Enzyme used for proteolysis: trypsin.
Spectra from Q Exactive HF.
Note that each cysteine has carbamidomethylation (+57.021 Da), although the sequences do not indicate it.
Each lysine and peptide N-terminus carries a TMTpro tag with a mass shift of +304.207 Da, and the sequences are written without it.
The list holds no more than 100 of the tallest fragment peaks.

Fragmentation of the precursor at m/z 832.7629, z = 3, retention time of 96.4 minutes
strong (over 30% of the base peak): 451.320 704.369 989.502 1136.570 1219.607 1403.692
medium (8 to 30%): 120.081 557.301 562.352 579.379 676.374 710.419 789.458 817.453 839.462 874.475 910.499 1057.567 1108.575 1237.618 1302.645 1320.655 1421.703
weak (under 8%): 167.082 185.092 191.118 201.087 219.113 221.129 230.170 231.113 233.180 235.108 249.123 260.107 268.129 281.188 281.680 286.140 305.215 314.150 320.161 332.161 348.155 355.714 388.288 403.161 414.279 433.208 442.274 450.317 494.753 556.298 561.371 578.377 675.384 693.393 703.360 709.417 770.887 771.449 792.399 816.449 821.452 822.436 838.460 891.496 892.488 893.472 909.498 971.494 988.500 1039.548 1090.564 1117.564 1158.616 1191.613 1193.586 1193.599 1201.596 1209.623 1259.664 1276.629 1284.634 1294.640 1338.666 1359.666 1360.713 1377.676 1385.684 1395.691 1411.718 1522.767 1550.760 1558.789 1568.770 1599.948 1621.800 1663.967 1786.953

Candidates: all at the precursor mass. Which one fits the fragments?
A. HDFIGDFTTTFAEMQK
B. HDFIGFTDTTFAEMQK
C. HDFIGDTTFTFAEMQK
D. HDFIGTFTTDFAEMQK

Choice A, HDFIGDFTTTFAEMQK. Counting the matched b and y ions gives 19 for A, 16 for B, 17 for C and 12 for D.

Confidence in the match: very strong, 99%
Peak assignments: b_6 = 989.502, b_3 = 704.369, b_7 = 1136.570, b_8-H2O = 1219.607, y_1 = 451.320, b_4 = 817.453, b_8 = 1237.618, y_3 = 710.419, y_2 = 579.379, y_5 = 910.499, b_10-H2O = 1421.703, y_4 = 839.462, b_2 = 557.301, a_7 = 1108.575, imm(F) = 120.081, b_9-H2O = 1320.655, b_5 = 874.475, y_6 = 1057.567, a_3 = 676.374, a_4 = 789.458, y_2-NH3 = 562.352, b_1 = 442.274, a_8 = 1209.623, whole tag = 305.215, y_7 = 1158.616, y_4-H2O = 821.452, b_11-H2O = 1568.770, int FT = 249.123, int FT-CO = 221.129, b_9 = 1338.666, y_8 = 1259.664, int IGD = 286.140, y_2-H2O = 561.371, int FA = 219.113, int FAE = 348.155, int AE = 201.087, b_6-H2O = 971.494, int DFIG = 433.208, int FA-CO = 191.118, a_1 = 414.279, y_2-NH3++ = 281.680, int TFA = 320.161, int FT-H2O = 231.113, y_3-NH3 = 693.393, y_5-NH3 = 893.472, y_6-H2O = 1039.548, int MQ = 260.107, y_5-H2O = 892.488, y_4-NH3 = 822.436, y_9 = 1360.713, y_3++ = 355.714